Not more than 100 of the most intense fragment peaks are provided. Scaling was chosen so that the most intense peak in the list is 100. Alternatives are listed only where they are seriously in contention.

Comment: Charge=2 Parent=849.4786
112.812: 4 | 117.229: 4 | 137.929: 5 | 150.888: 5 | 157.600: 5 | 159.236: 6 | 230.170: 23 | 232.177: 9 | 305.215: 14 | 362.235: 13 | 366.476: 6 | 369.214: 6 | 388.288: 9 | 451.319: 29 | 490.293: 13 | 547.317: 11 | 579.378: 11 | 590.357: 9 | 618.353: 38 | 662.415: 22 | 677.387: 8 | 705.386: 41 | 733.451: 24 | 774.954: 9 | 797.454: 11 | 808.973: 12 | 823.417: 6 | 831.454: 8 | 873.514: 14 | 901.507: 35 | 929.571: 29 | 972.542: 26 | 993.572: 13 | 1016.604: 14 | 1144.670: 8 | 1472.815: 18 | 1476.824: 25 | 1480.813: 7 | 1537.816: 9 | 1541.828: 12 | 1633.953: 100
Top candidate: [TMTpro]-GQGASPVAM[Oxidation]QK[TMTpro], very high, 99%
Formula: C60[13C]14H126N16[15N]4O22S | Mass error: -0.1 ppm | Explained intensity: 57% | Species: Mus musculus | Neutral mass: 1696.943 Da | Stretches of unproven order: P6-V7
Annotated peaks:
451.319 y1
579.378 y2
797.454 y4
993.572 y6
362.235 b1
490.293 b2
547.317 b3
618.353 b4
705.386 b5
901.507 b7
972.542 b8
662.415 y3-CH4SO
733.451 y4-CH4SO
929.571 y6-CH4SO
1016.604 y7-CH4SO
1144.670 y9-CH4SO
590.357 a4
677.387 a5
873.514 a7
305.215 whole tag

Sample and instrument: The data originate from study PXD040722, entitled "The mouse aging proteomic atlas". Species sampled: Mus musculus. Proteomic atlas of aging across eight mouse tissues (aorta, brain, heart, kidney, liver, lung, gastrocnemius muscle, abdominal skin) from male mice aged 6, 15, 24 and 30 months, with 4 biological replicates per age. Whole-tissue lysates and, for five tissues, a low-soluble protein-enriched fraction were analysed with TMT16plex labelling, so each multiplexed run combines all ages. Enzyme used for proteolysis: trypsin. Mass spectrometer: Orbitrap Fusion Lumos.